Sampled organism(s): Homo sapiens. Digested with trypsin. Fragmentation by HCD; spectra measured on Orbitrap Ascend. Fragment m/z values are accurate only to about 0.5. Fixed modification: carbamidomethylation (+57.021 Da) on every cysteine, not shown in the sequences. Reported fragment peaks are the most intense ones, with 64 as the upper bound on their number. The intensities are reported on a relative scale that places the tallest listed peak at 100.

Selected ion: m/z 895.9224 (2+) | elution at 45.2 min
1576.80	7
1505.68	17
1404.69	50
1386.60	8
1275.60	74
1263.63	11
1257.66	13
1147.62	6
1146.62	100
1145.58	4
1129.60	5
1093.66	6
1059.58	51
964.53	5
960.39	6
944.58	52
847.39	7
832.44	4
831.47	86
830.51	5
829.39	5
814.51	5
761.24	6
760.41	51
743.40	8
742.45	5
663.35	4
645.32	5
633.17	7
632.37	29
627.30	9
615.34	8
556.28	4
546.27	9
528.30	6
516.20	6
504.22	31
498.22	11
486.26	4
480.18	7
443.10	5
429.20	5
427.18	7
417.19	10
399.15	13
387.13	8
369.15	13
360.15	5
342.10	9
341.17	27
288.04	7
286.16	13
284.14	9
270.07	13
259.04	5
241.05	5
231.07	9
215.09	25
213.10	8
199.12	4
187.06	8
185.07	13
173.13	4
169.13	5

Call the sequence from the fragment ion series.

A neutral mass of 1789.830 Da follows from the precursor at m/z 895.9224 with charge 2+.

Series: y; read from: C-terminus; start: water plus a proton (19.018):
y 185.07: +166.05 = an unread stretch
y 284.14: +99.07 = V
y 341.17: +57.03 = G
y 504.22: +163.05 = Y
y 632.37: +128.15 = K/Q
y 760.41: +128.04 = K/Q
y 831.47: +71.06 = A
y 944.58: +113.11 = L/I
y 1059.58: +115.00 = D
y 1146.62: +87.04 = S
y 1275.60: +128.98 = E
y 1404.69: +129.09 = E
y 1505.68: +100.99 = T
y 1576.80: +71.12 = A
The whole peptide (MH+) lies 214.04 above the last y ion, matching a gap, perhaps D + V, or L/I + T

b ions: N-terminus first, starting mass one proton (1.007):
b2 215.09: +214.08 = a gap, perhaps D + V, or L/I + T
b3 286.16: +71.07 = A
b4 387.13: +100.97 = T
b5 516.20: +129.07 = E
b6 645.32: +129.12 = E
b8 847.39: +202.07 = a gap, perhaps A + M, or D + S, or T + T
b9 960.39: +113.00 = L/I

These steps get as far as [gap 214.08]ATEESDLA(K/Q)(K/Q)YGV[gap 166.05], leaving the gaps open. I and L are not distinguished.

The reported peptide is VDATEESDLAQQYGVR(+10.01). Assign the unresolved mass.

214.08: VD, 214.095 by calculation
166.05: R(+10.01), 166.109 by calculation
Its calculated mass is 1789.836 Da, and the precursor gives 1789.830.

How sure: 99%
Matched peaks:
- y10, 1146.62
- y7, 831.47
- y11, 1275.60
- y8, 944.58
- y9, 1059.58
- y6, 760.41
- y12, 1404.69
- y4, 504.22
- y5, 632.37
- y3, 341.17
- b2, 215.09
- y13, 1505.68
- y1, 185.07
- b3, 286.16
- y11-H2O, 1257.66
- b4-H2O, 369.15
- b5-H2O, 498.22
- y2, 284.14
- b6-H2O, 627.30
- b4, 387.13
- y5-NH3, 615.34
- y12-H2O, 1386.60
- a2, 187.06
- y6-NH3, 743.40
- y5 iso1, 633.17
- b8, 847.39
- y14, 1576.80
- b5, 516.20
- y6 iso1, 761.24
- y10 iso1, 1147.62
- b9, 960.39
- y10-NH3, 1129.60
- b6, 645.32
- b8-H2O, 829.39
- y7-NH3, 814.51
- y6-H2O, 742.45
- y4-H2O, 486.26
- y7 iso1, 832.44